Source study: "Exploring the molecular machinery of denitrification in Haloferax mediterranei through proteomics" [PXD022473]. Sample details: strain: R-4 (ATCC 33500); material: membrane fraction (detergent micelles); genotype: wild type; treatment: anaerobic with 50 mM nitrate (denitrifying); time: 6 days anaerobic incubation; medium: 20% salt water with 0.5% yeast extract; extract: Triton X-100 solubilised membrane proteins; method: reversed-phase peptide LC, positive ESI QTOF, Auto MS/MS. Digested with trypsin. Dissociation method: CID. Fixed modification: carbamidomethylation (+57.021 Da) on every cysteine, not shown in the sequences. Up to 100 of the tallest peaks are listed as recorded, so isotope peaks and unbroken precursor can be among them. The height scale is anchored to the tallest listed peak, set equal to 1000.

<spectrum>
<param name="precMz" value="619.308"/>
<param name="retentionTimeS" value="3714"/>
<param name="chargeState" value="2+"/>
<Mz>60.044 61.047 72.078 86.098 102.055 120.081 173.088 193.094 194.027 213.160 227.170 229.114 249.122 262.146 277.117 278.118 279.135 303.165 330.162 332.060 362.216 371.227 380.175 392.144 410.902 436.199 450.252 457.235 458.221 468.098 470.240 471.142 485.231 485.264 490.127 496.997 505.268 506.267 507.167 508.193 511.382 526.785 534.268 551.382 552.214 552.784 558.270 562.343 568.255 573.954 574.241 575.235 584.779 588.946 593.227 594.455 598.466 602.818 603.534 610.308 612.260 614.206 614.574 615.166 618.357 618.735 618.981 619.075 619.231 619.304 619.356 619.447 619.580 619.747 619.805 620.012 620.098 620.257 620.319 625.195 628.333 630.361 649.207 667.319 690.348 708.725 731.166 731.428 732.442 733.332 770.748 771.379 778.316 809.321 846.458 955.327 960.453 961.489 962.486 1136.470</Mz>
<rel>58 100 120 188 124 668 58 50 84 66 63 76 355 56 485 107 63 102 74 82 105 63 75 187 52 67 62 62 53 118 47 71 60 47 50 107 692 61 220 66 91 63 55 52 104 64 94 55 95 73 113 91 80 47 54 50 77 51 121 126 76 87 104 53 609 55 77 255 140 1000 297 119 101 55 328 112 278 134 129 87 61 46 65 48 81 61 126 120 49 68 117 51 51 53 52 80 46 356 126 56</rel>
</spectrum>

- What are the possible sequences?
  FEDN[Deamidated]ILGSVSR (prob. 0.99)

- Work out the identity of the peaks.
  [(619.304, "precursor 2+"), (505.268, "y5"), (120.081, "immonium F"), (277.117, "b2"), (961.489, "y9"), (249.122, "a2"), (507.167, "b4"), (86.098, "immonium L/I"), (392.144, "b3"), (610.308, "precursor-H2O 2+"), (962.486, "y9 isotope"), (102.055, "immonium E"), (731.428, "y7"), (72.078, "immonium V"), (278.118, "b2 isotope"), (229.114, "int. N[Deamidated]I"), (733.332, "b6"), (371.227, "int. ILGS"), (506.267, "y5 isotope"), (60.044, "immonium S"), (262.146, "y2"), (846.458, "y8")]